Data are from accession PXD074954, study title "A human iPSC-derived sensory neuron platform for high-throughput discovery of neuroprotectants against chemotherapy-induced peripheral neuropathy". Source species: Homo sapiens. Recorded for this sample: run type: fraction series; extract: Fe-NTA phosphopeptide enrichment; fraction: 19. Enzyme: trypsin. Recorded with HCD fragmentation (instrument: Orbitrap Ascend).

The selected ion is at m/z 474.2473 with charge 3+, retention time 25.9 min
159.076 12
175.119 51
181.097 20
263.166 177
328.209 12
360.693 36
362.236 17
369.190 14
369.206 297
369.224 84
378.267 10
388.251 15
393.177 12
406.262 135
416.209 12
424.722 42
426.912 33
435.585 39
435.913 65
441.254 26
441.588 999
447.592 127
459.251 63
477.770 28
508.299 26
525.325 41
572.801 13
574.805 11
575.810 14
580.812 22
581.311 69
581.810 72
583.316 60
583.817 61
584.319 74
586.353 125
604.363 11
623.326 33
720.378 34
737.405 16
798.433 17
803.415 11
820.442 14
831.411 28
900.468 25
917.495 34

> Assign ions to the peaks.
175.12 y1 +R
369.22 y3 +PP
525.33 y4 +R
263.17 y4++
737.41 y6 +PD
369.21 y6++
406.26 b1 +[+304.2071]-T
508.30 y4-NH3
623.33 y5-NH3
720.38 y6-NH3
360.69 y6-NH3++
820.44 y7-H3PO4
917.50 y8-H3PO4
459.25 y8-H3PO4++
586.35 b3-H3PO4
798.43 b5-H3PO4
477.77 b6-H3PO4++
378.27 a1
441.59 p-H3PO4+++
369.19 int. PDR

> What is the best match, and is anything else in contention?
[+304.2071]-TPT[+79.9663]PDRPPR, confident

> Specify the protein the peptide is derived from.
DNA damage-inducible transcript 4 protein (DDIT4, Q9NX09), residues 23 to 31.

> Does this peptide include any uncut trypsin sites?
None were missed.

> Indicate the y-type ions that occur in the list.
y1, y3, y4 and y6.

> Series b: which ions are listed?
b1.